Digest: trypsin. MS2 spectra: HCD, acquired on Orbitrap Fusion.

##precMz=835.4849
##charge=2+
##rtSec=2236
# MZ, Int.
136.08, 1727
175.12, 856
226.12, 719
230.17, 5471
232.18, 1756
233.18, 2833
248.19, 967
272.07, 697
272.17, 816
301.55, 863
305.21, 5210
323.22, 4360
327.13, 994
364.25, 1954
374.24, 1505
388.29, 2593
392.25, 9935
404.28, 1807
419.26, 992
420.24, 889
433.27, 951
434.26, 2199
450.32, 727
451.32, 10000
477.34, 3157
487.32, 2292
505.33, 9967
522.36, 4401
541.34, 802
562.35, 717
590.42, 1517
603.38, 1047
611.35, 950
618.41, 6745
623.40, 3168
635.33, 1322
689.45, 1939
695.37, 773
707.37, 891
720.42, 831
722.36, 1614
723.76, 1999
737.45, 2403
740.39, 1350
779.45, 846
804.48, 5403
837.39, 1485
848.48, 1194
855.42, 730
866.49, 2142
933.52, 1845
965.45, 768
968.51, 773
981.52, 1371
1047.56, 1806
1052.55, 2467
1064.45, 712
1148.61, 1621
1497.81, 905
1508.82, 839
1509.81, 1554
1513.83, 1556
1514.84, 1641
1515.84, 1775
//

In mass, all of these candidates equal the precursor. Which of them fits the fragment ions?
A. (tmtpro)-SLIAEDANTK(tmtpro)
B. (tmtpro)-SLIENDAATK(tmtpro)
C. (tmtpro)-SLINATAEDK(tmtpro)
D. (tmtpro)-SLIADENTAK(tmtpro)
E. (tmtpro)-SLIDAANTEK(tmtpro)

Answer: D
The number of matched b and y ions is 9 for A, 7 for B, 5 for C, 15 for D and 7 for E.

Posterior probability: 99%
Fragment matches: [(451.32, "y1+"), (522.36, "y2+"), (623.40, "y3+"), (737.45, "y4+"), (866.49, "y5+"), (981.52, "y6+"), (1052.55, "y7+"), (392.25, "b1+"), (505.33, "b2+"), (618.41, "b3+"), (689.45, "b4+"), (804.48, "b5+"), (933.52, "b6+"), (1047.56, "b7+"), (1148.61, "b8+"), (720.42, "y4-NH3+"), (848.48, "y5-H2O+"), (487.32, "b2-H2O+"), (364.25, "a1+"), (477.34, "a2+"), (590.42, "a3+"), (305.21, "cleaved tag")]